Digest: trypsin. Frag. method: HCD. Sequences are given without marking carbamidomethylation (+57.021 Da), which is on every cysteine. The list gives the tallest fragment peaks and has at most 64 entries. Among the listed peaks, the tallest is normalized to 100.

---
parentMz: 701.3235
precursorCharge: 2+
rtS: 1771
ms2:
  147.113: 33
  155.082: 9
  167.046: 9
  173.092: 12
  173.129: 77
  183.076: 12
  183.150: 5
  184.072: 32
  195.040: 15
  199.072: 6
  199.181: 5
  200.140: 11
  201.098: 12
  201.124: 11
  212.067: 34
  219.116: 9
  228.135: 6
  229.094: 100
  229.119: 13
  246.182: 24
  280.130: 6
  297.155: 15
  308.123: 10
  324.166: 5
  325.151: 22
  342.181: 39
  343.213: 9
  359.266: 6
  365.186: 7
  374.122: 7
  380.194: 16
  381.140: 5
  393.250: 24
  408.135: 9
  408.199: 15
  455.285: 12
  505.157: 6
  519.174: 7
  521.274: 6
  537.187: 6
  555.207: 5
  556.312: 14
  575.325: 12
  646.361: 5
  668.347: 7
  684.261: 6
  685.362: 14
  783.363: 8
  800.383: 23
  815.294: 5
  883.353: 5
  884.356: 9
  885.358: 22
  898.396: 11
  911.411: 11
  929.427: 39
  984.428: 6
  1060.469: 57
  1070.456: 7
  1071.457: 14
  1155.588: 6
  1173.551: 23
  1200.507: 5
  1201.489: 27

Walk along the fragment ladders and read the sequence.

The neutral mass of the precursor (m/z 701.3235, 2+) is 1400.632 Da.

y series read C-terminus first; origin at water plus a proton (19.018):
y1 147.113: +128.095 = K
y2 246.182: +99.069 = V
y3 393.250: +147.068 = F
y4 556.312: +163.062 = Y
y5 685.362: +129.050 = E
y6 800.383: +115.021 = D
y7 929.427: +129.044 = E
y8 1060.469: +131.042 = M
y9 1173.551: +113.082 = L/I
What is left from the last y ion to MH+: 228.09 = a mass that would fit M + P, or N + N

b-ion ladder, read starting at the N-terminus, from a single proton (1.007):
b2 229.094: +228.087 = a mass that would fit M + P, or N + N
b3 342.181: +113.087 = L/I

Result: [228.087 Da]LMEDEYFVK, incomplete where a mass is shown. Any L could be I.

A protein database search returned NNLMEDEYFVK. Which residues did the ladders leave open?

- NN: calculated 228.086, observed 228.087
Peptide mass: 1400.628 Da (calculated).

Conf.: confident
Assigned peaks: 229.094 (b2) | 1060.469 (y8) | 929.427 (y7) | 342.181 (b3) | 212.067 (b2-NH3) | 147.113 (y1) | 393.250 (y3) | 246.182 (y2) | 1173.551 (y9) | 800.383 (y6) | 325.151 (b3-NH3) | 556.312 (y4) | 685.362 (y5) | 201.098 (a2) | 200.140 (int. NL-CO) | 911.411 (y7-H2O) | 783.363 (y6-NH3) | 374.122 (int. EDE) | 228.135 (int. NL) | 537.187 (int. EDEY) | 555.207 (int. DEYF) | 324.166 (b3-H2O)